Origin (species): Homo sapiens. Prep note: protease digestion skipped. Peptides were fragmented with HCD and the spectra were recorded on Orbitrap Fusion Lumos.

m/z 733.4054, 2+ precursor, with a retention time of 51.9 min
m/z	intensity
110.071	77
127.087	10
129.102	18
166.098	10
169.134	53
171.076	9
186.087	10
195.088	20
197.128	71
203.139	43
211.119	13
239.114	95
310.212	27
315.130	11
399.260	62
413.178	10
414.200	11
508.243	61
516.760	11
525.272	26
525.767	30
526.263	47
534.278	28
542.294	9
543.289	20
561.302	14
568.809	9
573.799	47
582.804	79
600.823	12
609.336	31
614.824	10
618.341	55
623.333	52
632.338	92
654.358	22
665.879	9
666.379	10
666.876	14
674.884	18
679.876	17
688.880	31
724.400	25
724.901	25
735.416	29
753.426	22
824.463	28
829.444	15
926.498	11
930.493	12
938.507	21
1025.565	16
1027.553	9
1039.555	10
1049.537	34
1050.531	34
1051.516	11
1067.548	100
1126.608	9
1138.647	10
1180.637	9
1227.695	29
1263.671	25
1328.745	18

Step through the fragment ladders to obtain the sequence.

Precursor (2+) at m/z 733.4054: neutral mass 1464.796 Da.

y series, read from the C-terminus, starting from water plus a proton (19.018):
y2 203.139: +184.121 = perhaps A + L/I (order unknown)
y4 399.260: +196.121 = perhaps P + V (order unknown)
y? 1227.695: +828.435 = a gap of unknown composition
y? 1328.745: +101.050 = T
Remaining mass between the last y ion and MH+: 137.06 = H

b series | from N-terminus | start H+ (1.007):
b2 239.114: +238.107 = perhaps H + T (order unknown)
b4 413.178: +174.064 = perhaps A + C, or S + S (order unknown)
b5 526.263: +113.085 = L/I
b6 654.358: +128.095 = K
b7 753.426: +99.068 = V
b8 824.463: +71.037 = A
b9 938.507: +114.044 = N
b10 1067.548: +129.041 = E
b12 1263.671: +196.123 = perhaps P + V (order unknown)
MH+ less water exceeds the last b ion by 184.12, corresponding to perhaps A + L/I (order unknown)

Partial sequence: HT{174.064}LKVANE{196.123}{184.121}. Read L as L or I.

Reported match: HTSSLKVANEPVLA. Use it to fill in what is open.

SS accounts for the 174.064 gap (calc. 174.064).
PV accounts for the 196.123 gap (calc. 196.121).
LA accounts for the 184.121 gap (calc. 184.121).
Total: 1464.794 Da calculated, 1464.796 Da from the precursor.

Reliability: confident
Peak identities:
mz,ion
203.14,y2
399.26,y4
1227.70,y12
1328.75,y13
239.11,b2
413.18,b4
526.26,b5
654.36,b6
753.43,b7
824.46,b8
938.51,b9
1067.55,b10
534.28,b10²⁺
582.80,b11²⁺
1263.67,b12
632.34,b12²⁺
688.88,b13²⁺
735.42,b7-H2O
1049.54,b10-H2O
1050.53,b10-NH3
525.27,b10-H2O²⁺
525.77,b10-NH3²⁺
573.80,b11-H2O²⁺
623.33,b12-H2O²⁺
679.88,b13-H2O²⁺
211.12,a2
1039.56,a10
724.40,precursor-H2O²⁺
169.13,internal PV-CO
186.09,internal AN
197.13,internal PV
310.21,internal PVL
315.13,internal ANE
414.20,internal VANE
110.07,Imm-H
724.90,precursor-H2O²⁺ iso1